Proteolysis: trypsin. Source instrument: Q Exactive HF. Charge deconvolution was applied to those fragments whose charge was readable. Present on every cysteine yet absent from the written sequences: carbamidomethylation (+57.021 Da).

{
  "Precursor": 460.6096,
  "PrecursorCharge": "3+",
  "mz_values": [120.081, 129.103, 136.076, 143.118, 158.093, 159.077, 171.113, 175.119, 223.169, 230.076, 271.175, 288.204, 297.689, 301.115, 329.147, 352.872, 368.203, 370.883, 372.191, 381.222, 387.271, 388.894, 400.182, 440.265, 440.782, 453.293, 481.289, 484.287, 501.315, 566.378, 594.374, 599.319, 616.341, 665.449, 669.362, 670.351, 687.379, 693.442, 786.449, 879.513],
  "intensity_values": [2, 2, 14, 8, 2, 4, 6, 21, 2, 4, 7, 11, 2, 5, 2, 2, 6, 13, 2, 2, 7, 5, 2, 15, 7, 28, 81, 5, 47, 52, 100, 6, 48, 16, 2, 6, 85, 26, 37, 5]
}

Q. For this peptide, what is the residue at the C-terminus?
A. Arginine, written R.

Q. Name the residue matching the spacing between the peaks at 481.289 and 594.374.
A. The gap comes to 113.085. The residue that fits is leucine or isoleucine (L/I), residue mass 113.084.

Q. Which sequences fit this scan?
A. RPGGLIVADNVLR
Posterior probability: 0.99

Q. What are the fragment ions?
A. 175.119 = y(1) | 288.204 = y(2) | 387.271 = y(3) | 501.315 = y(4) | 616.341 = y(5) | 687.379 = y(6) | 786.449 = y(7) | 368.203 = b(4) | 481.289 = b(5) | 594.374 = b(6) | 297.689 = b(6) 2+ | 693.442 = b(7) | 879.513 = b(9) | 158.093 = y(1)-NH3 | 271.175 = y(2)-NH3 | 484.287 = y(4)-NH3 | 599.319 = y(5)-NH3 | 669.362 = y(6)-H2O | 670.351 = y(6)-NH3 | 453.293 = a(5) | 566.378 = a(6) | 665.449 = a(7) | 143.118 = internal-GL-CO | 171.113 = internal-GL | 230.076 = internal-DN | 301.115 = internal-ADN | 329.147 = internal-DNV | 400.182 = internal-VADN

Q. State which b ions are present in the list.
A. b4, b5, b6, b7 and b9.

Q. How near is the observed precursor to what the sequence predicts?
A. Error +1.8 ppm vs. calculated m/z 460.6088.